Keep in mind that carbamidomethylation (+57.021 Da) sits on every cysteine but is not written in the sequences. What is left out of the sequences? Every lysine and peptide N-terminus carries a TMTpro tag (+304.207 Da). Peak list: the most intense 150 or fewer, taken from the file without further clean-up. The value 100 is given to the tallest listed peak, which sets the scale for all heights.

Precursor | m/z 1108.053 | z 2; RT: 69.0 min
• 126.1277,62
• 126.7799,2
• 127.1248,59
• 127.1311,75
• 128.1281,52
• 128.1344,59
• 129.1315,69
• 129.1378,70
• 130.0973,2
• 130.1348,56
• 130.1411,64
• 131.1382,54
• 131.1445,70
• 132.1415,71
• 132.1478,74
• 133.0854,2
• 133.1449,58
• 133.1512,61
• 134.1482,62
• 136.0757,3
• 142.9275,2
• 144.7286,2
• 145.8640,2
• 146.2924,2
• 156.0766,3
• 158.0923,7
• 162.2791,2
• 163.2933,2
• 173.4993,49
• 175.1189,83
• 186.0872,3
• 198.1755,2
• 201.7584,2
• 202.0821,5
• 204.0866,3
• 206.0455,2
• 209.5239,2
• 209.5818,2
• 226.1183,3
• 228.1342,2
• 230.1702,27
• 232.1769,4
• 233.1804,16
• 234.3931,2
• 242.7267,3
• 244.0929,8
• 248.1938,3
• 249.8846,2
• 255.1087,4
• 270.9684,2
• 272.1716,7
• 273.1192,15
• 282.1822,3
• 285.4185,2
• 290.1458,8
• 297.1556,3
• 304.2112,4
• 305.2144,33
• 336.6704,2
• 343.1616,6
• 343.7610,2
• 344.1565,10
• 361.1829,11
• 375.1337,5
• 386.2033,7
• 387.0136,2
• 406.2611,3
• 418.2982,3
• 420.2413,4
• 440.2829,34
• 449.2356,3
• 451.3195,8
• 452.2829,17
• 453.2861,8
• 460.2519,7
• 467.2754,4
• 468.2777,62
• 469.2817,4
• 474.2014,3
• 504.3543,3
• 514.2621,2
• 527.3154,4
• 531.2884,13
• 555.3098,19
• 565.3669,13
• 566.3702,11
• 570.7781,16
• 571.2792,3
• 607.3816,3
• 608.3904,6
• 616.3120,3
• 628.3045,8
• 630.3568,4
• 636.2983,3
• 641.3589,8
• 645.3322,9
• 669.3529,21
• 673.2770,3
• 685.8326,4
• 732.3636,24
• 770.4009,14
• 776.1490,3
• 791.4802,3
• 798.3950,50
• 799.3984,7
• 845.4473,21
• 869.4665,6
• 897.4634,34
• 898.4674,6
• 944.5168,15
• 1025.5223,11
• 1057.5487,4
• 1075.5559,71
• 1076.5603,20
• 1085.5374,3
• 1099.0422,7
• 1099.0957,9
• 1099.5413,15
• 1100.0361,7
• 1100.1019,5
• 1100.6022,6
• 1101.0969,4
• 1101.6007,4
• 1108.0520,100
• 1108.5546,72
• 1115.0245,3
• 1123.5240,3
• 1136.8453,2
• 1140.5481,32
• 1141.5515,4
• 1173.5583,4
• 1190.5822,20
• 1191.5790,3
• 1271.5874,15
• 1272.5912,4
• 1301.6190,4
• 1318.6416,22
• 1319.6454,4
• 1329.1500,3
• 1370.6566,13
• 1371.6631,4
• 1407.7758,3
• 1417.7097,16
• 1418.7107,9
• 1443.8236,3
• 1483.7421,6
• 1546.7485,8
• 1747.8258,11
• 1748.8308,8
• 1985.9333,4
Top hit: YSNEVQDMVLSNAVADR
Estimated confidence: firm
Mods: only the fixed ones; Formula: C87[13C]7H152N24[15N]2O33S; Calculated monoisotopic mass: 2214.0911 Da; Explained intensity: 86%; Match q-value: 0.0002; Observed mass: 2214.091 Da
Fragment matches: 126.1277 [reporter] | 127.1248 [reporter] | 127.1311 [reporter] | 128.1281 [reporter] | 128.1344 [reporter] | 129.1315 [reporter] | 129.1378 [reporter] | 130.1348 [reporter] | 130.1411 [reporter] | 131.1382 [reporter] | 131.1445 [reporter] | 132.1415 [reporter] | 132.1478 [reporter] | 133.1449 [reporter] | 133.1512 [reporter] | 134.1482 [reporter] | 136.0757 [Y immonium] | 158.0923 [y1-NH3] | 175.1189 [y1] | 186.0872 [internal NA] | 202.0821 [internal SN] | 228.1342 [internal VQ] | 244.0929 [internal NE] | 273.1192 [y2-NH3] | 290.1458 [y2] | 305.2144 [whole tag] | 343.1616 [internal NEV] | 344.1565 [y3-NH3] | 361.1829 [y3] | 375.1337 [internal QDM] | 386.2033 [internal LSNA] | 440.2829 [a1] | 460.2519 [y4] | 468.2777 [b1] | 469.2817 [b1 13C] | 474.2014 [internal VQDM] | 514.2621 [y5-NH3] | 527.3154 [a2] | 531.2884 [y5] | 555.3098 [b2] | 628.3045 [y6-NH3] | 641.3589 [a3] | 645.3322 [y6] | 669.3529 [b3] | 732.3636 [y7] | 770.4009 [a4] | 798.3950 [b4] | 799.3984 [b4 13C] | 845.4473 [y8] | 869.4665 [a5] | 897.4634 [b5] | 898.4674 [b5 13C] | 944.5168 [y9] | 1025.5223 [b6] | 1057.5487 [y10-H2O] | 1075.5559 [y10] | 1076.5603 [y10 13C] | 1099.0422 [precursor-H2O++] | 1099.5413 [precursor-NH3++] | 1100.0361 [precursor-NH3++ 13C] | 1108.0520 [precursor++] | 1108.5546 [precursor++ 13C] | 1123.5240 [b7-NH3] | 1140.5481 [b7] | 1141.5515 [b7 13C] | 1173.5583 [y11-NH3] | 1190.5822 [y11] | 1191.5790 [y11 13C] | 1271.5874 [b8] | 1272.5912 [b8 13C] | 1301.6190 [y12-NH3] | 1318.6416 [y12] | 1319.6454 [y12 13C] | 1370.6566 [b9] | 1371.6631 [b9 13C] | 1417.7097 [y13] | 1418.7107 [y13 13C] | 1483.7421 [b10] | 1546.7485 [y14] | 1747.8258 [y16] | 1748.8308 [y16 13C]

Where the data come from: In terms of species, the sample is from Rattus norvegicus. The sample: material: whole brain. Cleavage enzyme: trypsin. The instrument in this experiment was Orbitrap Fusion; ions were fragmented by HCD.